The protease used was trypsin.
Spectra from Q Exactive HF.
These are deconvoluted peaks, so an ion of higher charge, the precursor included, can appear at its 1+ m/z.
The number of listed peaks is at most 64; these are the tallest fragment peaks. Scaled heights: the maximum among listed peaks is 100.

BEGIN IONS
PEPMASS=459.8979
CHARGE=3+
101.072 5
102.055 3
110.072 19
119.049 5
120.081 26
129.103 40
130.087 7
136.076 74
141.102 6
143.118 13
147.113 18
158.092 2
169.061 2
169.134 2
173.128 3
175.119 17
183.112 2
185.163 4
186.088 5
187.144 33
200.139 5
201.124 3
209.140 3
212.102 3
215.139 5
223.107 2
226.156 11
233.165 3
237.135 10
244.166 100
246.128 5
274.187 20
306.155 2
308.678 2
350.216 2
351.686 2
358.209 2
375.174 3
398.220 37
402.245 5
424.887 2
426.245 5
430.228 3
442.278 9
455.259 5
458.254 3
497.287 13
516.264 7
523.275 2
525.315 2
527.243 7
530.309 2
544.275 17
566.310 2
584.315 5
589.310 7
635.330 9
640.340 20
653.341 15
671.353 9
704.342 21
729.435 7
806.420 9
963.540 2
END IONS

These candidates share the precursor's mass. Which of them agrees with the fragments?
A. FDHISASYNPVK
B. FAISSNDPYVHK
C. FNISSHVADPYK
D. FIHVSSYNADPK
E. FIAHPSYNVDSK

D

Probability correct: 99%
Fragment annotation:
- 244.166: y2
- 136.076: imm Y
- 129.103: y1-H2O
- 398.220: b3
- 120.081: imm F
- 110.072: imm H
- 147.113: y1
- 544.275: y5
- 653.341: b6-H2O
- 497.287: b4
- 226.156: y2-H2O
- 237.135: HV internal
- 671.353: b6
- 130.087: y1-NH3
- 527.243: y5-NH3
- 584.315: b5
- 186.088: NA internal
- 209.140: HV-CO internal
- 233.165: a2
- 430.228: y4
- 566.310: b5-H2O
- 158.092: NA-CO internal
- 350.216: IHV internal